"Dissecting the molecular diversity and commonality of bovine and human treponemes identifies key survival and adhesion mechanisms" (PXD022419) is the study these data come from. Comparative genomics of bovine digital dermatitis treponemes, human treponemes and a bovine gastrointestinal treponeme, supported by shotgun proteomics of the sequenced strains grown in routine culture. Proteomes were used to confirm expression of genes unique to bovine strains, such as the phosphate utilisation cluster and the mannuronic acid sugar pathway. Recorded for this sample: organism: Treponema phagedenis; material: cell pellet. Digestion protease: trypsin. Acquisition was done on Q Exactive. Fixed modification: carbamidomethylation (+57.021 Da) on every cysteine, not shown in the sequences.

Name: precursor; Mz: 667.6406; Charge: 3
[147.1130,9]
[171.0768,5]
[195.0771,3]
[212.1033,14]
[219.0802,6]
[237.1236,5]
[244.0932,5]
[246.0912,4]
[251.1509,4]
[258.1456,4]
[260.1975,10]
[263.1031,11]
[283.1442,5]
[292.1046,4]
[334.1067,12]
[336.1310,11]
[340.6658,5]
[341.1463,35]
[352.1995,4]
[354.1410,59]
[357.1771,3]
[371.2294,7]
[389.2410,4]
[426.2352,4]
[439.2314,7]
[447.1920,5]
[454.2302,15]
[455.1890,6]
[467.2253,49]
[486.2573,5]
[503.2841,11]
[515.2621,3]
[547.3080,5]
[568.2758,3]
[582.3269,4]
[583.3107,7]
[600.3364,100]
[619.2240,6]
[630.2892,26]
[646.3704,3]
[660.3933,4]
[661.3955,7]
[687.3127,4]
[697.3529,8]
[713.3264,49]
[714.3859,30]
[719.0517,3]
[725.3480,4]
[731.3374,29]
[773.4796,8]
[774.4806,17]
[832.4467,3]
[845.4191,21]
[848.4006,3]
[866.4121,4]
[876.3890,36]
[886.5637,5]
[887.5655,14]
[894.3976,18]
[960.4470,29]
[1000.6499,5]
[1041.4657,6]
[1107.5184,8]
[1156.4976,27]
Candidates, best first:
1) DTHIYTYFDMNPNELK - near certain
Modified residues: none | Formula: C90H129N21O29S | Bonds covered: 13 of 15 | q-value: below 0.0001 | Neutral mass: 1999.900 Da
Peak assignments: y1 (147.1130); int(NP) (212.1033); int(NE) (244.0932); int(MN) (246.0912); int(HI) (251.1509); y2 (260.1975); int(FD) (263.1031); b3-H2O (336.1310); int(PNE) (341.1463); int(THI) (352.1995); b3 (354.1410); int(NEL) (357.1771); y3-H2O (371.2294); y3 (389.2410); a4 (439.2314); int(PNEL) (454.2302); int(NPNE) (455.1890); b4 (467.2253); y4-NH3 (486.2573); y4 (503.2841); int(THIY) (515.2621); y5-H2O (582.3269); y5-NH3 (583.3107); y5 (600.3364); b5 (630.2892); y6-NH3 (697.3529); b6-H2O (713.3264); y6 (714.3859); b6 (731.3374); y7 (845.4191); b7-H2O (876.3890); b7 (894.3976); y8 (960.4470); b8 (1041.4657); y9 (1107.5184); b9 (1156.4976)
Probable second peptide in the scan: ADM(+15.99)LIILTAVEK (2+, m/z 666.88): b3 (334.1067); b4 (447.1920); y5 (547.3080); y6 (660.3933); y7 (773.4796); y8 (886.5637)